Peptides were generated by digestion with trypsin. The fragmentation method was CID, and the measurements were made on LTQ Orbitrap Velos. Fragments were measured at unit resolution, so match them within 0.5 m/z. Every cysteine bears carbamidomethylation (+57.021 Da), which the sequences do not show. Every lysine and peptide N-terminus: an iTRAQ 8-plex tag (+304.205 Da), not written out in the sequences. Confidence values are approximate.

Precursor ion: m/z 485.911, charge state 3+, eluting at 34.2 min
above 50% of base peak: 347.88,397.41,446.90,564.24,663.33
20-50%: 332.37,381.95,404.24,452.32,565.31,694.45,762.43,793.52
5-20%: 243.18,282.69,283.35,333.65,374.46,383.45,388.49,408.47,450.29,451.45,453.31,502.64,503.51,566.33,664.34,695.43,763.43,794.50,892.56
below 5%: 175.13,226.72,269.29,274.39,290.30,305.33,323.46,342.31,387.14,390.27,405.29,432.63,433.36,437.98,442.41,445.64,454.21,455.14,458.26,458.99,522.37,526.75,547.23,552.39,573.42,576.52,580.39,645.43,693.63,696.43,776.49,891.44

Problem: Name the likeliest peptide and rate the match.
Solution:
#1 M[Oxidation]IEVVCNDR (99%)

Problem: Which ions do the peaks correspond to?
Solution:
* 564.24 = y4
* 663.33 = y5
* 397.41 = b4^2+
* 347.88 = b3^2+
* 446.90 = b5^2+
* 452.32 = b1
* 762.43 = y6
* 694.45 = b3
* 793.52 = b4
* 332.37 = y5^2+
* 404.24 = y3
* 381.95 = y6^2+
* 664.34 = y5 isotope
* 763.43 = y6 isotope
* 794.50 = b4 isotope
* 388.49 = b4-H2O^2+
* 695.43 = b3 isotope
* 502.64 = y8^2+
* 453.31 = b1 isotope
* 892.56 = b5
* 282.69 = y4^2+
* 290.30 = y2
* 405.29 = y3 isotope
* 891.44 = y7
* 175.13 = y1

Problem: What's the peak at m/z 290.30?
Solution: m/z 290.30 represents y2, namely the last 2 residues (DR), charge 1+.

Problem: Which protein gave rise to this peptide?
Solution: Ubiquitin-like protein 5 (Ubl5, A0ABK0LJN3, Rattus norvegicus), residues 1 to 9.